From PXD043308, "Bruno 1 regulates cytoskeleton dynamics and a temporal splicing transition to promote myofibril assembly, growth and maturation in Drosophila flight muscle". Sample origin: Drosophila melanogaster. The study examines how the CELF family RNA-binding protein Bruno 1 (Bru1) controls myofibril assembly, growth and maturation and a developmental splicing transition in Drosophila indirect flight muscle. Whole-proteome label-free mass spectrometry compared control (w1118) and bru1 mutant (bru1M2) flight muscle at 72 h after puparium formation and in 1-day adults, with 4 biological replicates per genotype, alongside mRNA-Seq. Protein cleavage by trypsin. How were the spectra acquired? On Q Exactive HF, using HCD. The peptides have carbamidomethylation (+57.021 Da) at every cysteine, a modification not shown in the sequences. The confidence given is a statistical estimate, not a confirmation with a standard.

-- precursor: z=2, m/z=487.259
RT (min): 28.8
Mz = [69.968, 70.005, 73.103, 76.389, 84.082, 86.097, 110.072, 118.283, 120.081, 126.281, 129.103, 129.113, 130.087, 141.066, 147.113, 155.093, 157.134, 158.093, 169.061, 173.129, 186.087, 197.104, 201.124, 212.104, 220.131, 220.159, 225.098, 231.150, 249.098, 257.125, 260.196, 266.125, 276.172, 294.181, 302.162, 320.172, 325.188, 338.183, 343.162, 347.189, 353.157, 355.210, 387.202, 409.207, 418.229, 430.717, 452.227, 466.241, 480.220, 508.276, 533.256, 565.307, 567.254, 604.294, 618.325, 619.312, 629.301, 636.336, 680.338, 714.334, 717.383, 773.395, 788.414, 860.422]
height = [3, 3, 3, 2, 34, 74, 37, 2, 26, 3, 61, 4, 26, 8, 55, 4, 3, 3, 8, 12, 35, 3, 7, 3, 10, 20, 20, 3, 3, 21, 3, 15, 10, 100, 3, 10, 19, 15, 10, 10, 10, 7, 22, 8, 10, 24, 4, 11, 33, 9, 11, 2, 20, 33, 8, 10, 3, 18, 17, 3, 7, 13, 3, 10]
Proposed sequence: ISHQVDFK
Match confidence: 0.99
Chemical formula: C44H68N12O13 | Bonds covered: 7 of 7 | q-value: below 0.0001 | Protein: Stretchin-Mlck, isoform U (Strn-Mlck, A0A0B4KG35) | Protein positions: 5969-5976 | Stretches of unproven order: none
Matched peaks: 147.113 y1 +K, 294.181 y2 +F, 409.207 y3 +D, 508.276 y4 +V, 636.336 y5 +Q, 773.395 y6 +H, 387.202 y6²⁺, 860.422 y7 +S, 430.717 y7²⁺, 201.124 b2 +IS, 338.183 b3 +H, 466.241 b4 +Q, 565.307 b5 +V, 680.338 b6 +D, 129.103 y1-H2O, 130.087 y1-NH3, 276.172 y2-H2O, 618.325 y5-H2O, 619.312 y5-NH3, 320.172 b3-H2O, 173.129 a2, 197.104 SH-CO internal, 225.098 SH internal, 266.125 HQ internal, 343.162 QVD internal, 353.157 SHQ internal, 452.227 SHQV internal, 480.220 HQVD internal, 84.082 imm K-NH3, 86.097 imm L/I, 110.072 imm H, 120.081 imm F